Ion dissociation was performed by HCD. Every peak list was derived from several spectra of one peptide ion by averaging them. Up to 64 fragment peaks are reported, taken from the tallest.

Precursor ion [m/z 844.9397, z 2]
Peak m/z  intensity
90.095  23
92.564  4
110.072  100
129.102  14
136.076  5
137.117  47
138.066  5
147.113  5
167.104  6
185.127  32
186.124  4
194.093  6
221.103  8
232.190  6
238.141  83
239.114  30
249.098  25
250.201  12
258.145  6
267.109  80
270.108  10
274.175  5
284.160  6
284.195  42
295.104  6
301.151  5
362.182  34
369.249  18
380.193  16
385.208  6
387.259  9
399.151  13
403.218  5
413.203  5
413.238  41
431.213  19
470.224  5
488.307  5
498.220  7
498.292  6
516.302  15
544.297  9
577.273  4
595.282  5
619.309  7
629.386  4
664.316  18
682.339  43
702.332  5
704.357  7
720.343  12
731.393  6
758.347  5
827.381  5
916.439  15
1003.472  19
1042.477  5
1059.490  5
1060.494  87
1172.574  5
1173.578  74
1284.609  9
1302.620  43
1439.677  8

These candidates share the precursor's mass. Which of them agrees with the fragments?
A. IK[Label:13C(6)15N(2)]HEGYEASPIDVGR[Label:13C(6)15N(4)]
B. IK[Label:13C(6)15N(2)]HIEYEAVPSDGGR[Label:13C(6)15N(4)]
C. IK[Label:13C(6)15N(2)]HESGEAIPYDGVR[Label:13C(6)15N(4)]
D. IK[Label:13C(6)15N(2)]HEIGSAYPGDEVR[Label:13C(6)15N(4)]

D fits best. b and y ions matched: 8 for A, 9 for B, 10 for C and 15 for D.

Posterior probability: 99%
What each peak is: y1 185.127; y2 284.195; y3 413.238; y6 682.339; y8 916.439; y9 1003.472; y10 1060.494; y11 1173.578; y12 1302.620; y13 1439.677; y13++ 720.343; b2 250.201; b3 387.259; b4 516.302; b5 629.386; y10-H2O 1042.477; y12-H2O 1284.609; b2-H2O 232.190; b3-H2O 369.249; b4-H2O 498.292; a4 488.307; int HE-CO 239.114; int HE-H2O 249.098; int IGS 258.145; int HE 267.109; int PGD 270.108; int K[Label:13C(6)15N(2)]H 274.175; int HEI-H2O 362.182; int HEI 380.193; int K[Label:13C(6)15N(2)]HE-H2O 385.208; int PGDE 399.151; int K[Label:13C(6)15N(2)]HE 403.218; int PGDEV 498.220; immonium H 110.072; immonium Y 136.076